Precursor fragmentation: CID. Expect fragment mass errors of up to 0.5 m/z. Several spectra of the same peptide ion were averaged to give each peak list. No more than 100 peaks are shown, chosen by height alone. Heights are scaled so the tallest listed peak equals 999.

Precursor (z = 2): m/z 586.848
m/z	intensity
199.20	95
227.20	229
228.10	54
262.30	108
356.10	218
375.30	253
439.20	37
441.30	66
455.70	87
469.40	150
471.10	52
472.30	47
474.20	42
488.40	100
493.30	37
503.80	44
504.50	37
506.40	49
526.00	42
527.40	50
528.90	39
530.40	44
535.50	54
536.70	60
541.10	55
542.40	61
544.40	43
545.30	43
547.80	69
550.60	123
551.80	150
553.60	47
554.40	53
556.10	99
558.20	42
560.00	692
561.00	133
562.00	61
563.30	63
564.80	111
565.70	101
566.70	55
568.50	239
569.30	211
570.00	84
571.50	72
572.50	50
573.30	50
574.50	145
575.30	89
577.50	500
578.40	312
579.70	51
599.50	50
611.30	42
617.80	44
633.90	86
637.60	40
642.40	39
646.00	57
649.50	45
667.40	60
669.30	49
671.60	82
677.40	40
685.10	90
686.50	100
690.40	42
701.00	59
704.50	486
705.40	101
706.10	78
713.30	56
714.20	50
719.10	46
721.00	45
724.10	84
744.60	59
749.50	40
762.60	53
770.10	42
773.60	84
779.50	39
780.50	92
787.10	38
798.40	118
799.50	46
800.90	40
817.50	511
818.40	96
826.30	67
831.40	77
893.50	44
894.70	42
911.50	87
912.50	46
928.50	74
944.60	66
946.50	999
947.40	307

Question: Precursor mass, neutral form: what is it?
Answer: 1171.681 Da = 2 × (m/z − 1.00728).

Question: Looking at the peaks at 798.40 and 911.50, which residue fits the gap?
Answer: The residue matching the gap of 113.10 is leucine or isoleucine (L/I), residue mass 113.08.

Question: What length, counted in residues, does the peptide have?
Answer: Peptide length = 10 residues.

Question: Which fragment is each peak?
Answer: 946.50 -> y8+; 817.50 -> y7+; 577.50 -> parent-H2O++; 704.50 -> y6+; 947.40 -> y8+ isotope; 375.30 -> y3+; 227.20 -> b2+; 356.10 -> b3+; 469.40 -> b4+; 798.40 -> b7+; 262.30 -> y2+; 705.40 -> y6+ isotope; 488.40 -> y4+; 686.50 -> y6-H2O+; 818.40 -> y7+ isotope; 199.20 -> a2+; 780.50 -> b7-H2O+; 911.50 -> b8+; 441.30 -> a4+; 667.40 -> b6-H2O+; 912.50 -> b8+ isotope; 893.50 -> b8-H2O+

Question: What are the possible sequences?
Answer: LLEIDTIISR
Reliability: secure